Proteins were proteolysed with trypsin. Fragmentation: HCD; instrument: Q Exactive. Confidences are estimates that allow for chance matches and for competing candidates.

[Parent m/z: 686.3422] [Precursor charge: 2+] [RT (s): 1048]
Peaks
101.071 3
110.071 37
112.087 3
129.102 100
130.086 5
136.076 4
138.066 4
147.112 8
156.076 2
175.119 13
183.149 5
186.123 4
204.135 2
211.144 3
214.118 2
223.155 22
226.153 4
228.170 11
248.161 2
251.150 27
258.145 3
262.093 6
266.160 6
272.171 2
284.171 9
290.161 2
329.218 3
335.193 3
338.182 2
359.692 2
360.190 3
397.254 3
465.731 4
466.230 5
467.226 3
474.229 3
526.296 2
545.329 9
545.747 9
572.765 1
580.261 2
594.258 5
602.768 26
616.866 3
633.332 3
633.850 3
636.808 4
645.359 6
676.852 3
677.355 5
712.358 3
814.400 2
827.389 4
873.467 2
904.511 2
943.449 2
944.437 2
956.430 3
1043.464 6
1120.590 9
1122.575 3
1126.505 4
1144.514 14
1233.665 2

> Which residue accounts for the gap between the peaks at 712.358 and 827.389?
The match is aspartate (D): gap 115.031, residue mass 115.027.

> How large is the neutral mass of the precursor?
That works out to 1370.670 Da: (m/z − 1.00728) × 2.

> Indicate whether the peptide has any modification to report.
Negative.

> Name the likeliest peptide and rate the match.
VKTSEDADELHK [high, 99%]

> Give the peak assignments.
110.071: immonium H; 129.102: y1-H2O; 130.086: y1-NH3; 147.112: y1; 211.144: b2-NH3; 228.170: b2; 266.160: y2-H2O; 284.171: y2; 329.218: b3; 397.254: y3; 526.296: y4; 572.765: y10^2; 636.808: y11^2; 712.358: y6; 827.389: y7; 956.430: y8; 1043.464: y9; 1126.505: y10-H2O; 1144.514: y10

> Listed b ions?
b2 and b3.

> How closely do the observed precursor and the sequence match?
Calculation gives m/z 686.3412, hence an error of +1.5 ppm.

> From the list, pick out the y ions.
y1, y2, y3, y4, y6, y7, y8, y9, y10 and y11.

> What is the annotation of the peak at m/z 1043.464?
The ion observed at m/z 1043.464 is y9. It represents the last 9 residues (SEDADELHK), charge 1+.